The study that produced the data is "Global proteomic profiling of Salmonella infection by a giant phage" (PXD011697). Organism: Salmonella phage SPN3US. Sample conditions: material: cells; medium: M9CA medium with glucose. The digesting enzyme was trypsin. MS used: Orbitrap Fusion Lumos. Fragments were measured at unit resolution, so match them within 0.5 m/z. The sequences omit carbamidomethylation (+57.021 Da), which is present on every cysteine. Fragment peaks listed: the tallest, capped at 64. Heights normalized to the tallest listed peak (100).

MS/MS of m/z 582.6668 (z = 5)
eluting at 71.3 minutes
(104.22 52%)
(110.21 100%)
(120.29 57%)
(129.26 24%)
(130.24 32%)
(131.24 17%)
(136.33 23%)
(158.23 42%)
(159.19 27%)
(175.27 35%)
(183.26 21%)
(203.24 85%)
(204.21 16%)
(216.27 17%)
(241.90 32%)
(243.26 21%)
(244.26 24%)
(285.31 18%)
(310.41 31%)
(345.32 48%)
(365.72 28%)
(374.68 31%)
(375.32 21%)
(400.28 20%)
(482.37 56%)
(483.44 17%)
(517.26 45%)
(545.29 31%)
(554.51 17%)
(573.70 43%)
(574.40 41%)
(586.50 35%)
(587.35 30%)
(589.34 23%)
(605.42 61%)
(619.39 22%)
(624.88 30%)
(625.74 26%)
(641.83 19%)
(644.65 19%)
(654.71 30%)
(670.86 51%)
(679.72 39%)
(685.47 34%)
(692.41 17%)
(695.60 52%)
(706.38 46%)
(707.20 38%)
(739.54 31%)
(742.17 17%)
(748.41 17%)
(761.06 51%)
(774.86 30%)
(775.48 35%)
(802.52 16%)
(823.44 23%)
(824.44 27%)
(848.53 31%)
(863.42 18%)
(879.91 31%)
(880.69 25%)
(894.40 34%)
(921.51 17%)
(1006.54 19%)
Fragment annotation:
mz,ion
175.27,y1 +R
345.32,y3 +AV
482.37,y4 +H
241.90,y4^2
619.39,y5 +H
310.41,y5^2
748.41,y6 +E
863.42,y7 +D
706.38,y12^2
774.86,y13^2 +H
517.26,y13^3
624.88,b10^2 or y11^2
104.22,immonium M
110.21,immonium H
120.29,immonium F
136.33,immonium Y
483.44,y4+i
Peptide: M(ox)VDFHGWMMPLHYGSQLDEHHAVR
Certainty: toss-up
Next best: MVDFHGWM(ox)MPLHYGSQLDEHHAVR [long shot]; MVDFHGWMM(ox)PLHYGSQLDEHHAVR [long shot]
The peaks do not settle the modification site.
Measured neutral mass: 2908.298 Da